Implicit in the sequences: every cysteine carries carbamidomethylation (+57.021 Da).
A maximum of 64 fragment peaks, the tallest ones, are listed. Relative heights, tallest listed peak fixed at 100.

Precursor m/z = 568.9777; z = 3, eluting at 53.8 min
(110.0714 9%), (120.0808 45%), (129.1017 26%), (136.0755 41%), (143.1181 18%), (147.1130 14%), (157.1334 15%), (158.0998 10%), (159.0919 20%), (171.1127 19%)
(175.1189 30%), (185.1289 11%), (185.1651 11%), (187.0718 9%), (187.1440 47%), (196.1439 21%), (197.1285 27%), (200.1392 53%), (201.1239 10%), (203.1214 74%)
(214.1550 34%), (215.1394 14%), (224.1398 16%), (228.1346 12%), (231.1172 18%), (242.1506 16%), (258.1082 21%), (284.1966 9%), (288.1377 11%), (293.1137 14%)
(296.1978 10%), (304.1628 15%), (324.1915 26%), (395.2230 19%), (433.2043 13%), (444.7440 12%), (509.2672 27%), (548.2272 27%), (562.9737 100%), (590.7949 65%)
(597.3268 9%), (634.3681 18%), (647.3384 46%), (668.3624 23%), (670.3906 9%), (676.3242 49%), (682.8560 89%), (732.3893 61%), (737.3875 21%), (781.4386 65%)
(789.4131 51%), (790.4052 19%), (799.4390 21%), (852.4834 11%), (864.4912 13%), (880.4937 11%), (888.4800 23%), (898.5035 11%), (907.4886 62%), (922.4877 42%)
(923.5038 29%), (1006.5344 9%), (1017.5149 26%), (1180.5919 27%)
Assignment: QLVAIYEVLKDEER - 0.99
Modified residues: none; Calculated mass: 1703.9094 Da; Precursor error: +1.1 ppm; Bonds covered: 12 of 13; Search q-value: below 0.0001; Observed mass: 1703.911 Da; Order taken from the database: Q1-L2
Fragment matches:
- 562.9737: parent-H2O(3+)
- 682.8560: y11(2+)
- 590.7949: y9(2+)
- 732.3893: y12(2+)
- 789.4131: y6
- 676.3242: y5
- 647.3384: y10(2+)
- 136.0755: Imm-Y
- 214.1550: a2
- 175.1189: y1
- 1180.5919: y9
- 509.2672: y8(2+)
- 548.2272: y4
- 1017.5149: y8
- 324.1915: b3-NH3
- 888.4800: y7
- 799.4390: b7-H2O
- 171.1127: int. VA
- 395.2230: b4-NH3
- 143.1181: int. VA-CO
- 242.1506: b2
- 224.1398: b2-H2O
- 304.1628: y2
- 157.1334: int. AI-CO
- 293.1137: int. YE
- 433.2043: y3
- 444.7440: y7(2+)
- 898.5035: b8-H2O
- 185.1289: int. AI
- 284.1966: int. LVA
- 670.3906: b6-H2O

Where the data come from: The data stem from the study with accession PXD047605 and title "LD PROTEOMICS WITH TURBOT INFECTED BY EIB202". Biological source: Scophthalmus maximus. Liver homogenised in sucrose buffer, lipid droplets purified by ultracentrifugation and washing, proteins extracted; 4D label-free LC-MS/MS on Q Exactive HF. Sample conditions: material: liver lipid droplets; time: 48 hours post-injection; treatment: PBS injection (control). enzyme=trypsin. Fragmentation by HCD; spectra measured on Q Exactive HF.